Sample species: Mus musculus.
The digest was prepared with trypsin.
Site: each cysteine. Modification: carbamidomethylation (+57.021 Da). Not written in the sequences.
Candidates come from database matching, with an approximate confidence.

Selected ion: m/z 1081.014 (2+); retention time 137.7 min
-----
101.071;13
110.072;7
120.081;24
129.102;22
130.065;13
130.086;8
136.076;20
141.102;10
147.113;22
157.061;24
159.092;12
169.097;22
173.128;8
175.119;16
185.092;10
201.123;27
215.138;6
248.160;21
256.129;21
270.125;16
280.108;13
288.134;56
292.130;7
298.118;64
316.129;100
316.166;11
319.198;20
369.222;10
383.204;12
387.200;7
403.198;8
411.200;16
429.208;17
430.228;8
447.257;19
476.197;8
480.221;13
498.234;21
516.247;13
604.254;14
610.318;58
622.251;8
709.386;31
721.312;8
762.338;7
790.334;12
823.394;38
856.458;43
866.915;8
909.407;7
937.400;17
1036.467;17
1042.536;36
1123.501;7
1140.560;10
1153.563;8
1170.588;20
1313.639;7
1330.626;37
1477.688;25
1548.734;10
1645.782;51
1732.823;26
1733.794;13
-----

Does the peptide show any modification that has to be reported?
No modifications to list.

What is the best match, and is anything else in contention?
EWISPAFCQWFVYQATK
Confidence in the match: almost certain, 99%

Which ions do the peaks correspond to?
y1 147.113, y2 248.160, y3 319.198, y4 447.257, y5 610.318, y6 709.386, y7 856.458, y8 1042.536, y9 1170.588, y10 1330.626, y11 1477.688, y12 1548.734, y13 1645.782, y13++ 823.394, y14 1732.823, y14++ 866.915, b2 316.129, b3 429.208, b4 516.247, y1-H2O 129.102, y1-NH3 130.086, y4-NH3 430.228, y9-NH3 1153.563, b2-H2O 298.118, b3-H2O 411.200, b4-H2O 498.234, a2 288.134, internal PA-CO 141.102, internal PA 169.097, internal IS-CO 173.128, internal SP 185.092, internal IS 201.123, internal SPA 256.129, internal YQ 292.130, internal PAF 316.166, internal WIS 387.200, internal SPAF 403.198, internal PAFC 476.197, internal PAFCQ 604.254, internal PAFCQW 790.334, imm Q 101.071, imm F 120.081, imm Y 136.076, imm W 159.092

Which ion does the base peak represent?
The annotation at m/z 316.129 is b2, which stands for the first 2 residues (EW), charge 1+.

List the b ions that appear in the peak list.
b2, b3 and b4.